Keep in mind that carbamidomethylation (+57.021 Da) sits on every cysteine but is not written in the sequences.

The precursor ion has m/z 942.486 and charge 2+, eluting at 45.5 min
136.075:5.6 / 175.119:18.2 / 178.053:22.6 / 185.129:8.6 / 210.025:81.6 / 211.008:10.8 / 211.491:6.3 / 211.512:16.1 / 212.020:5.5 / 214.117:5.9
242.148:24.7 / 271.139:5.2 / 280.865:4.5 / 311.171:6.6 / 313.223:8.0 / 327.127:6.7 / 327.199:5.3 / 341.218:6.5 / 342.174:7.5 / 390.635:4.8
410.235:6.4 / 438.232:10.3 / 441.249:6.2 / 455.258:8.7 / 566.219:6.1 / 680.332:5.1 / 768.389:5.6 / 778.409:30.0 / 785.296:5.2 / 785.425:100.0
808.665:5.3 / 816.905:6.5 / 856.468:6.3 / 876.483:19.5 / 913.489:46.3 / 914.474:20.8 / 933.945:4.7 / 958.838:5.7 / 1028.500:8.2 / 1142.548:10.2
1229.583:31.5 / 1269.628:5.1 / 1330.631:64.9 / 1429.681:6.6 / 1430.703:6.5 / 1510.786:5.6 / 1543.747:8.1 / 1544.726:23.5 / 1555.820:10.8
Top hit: IAGVNVTSNDGAPGSGAQIR 99%
Monoisotopic mass: 1882.9497 Da
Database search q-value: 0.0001
Order not fixed by the main ion series: I1-A2, N9-D10, P13-I19
Fragment assignments: 175.119 [y1], 185.129 [b2], 214.117 [int VN], 242.148 [b3], 271.139 [int GVN], 313.223 [a4], 341.218 [b4], 342.174 [int AGVN], 438.232 [b5-NH3], 455.258 [b5], 768.389 [y8-NH3], 785.425 [y8], 913.489 [y10], 1028.500 [b11], 1142.548 [y12], 1229.583 [y13], 1330.631 [y14], 1429.681 [y15], 1543.747 [y16]

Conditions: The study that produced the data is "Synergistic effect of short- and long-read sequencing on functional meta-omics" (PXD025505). Proteins co-extracted from frozen feces (Qiagen AllPrep, APP buffer precipitation); 1 µg run into one SDS gel band, in-gel reduction, alkylation and trypsin digestion; nanoLC-MS/MS with a 120 min gradient on a Q Exactive HF, data-dependent top-10. Conditions of this sample: organism: human gut metagenome; material: feces; clinical group: healthy; extract: protein fraction from sequential DNA/RNA/protein extraction, in-gel tryptic digest. Digestion of the proteins employed trypsin. Spectra were acquired on Q Exactive HF.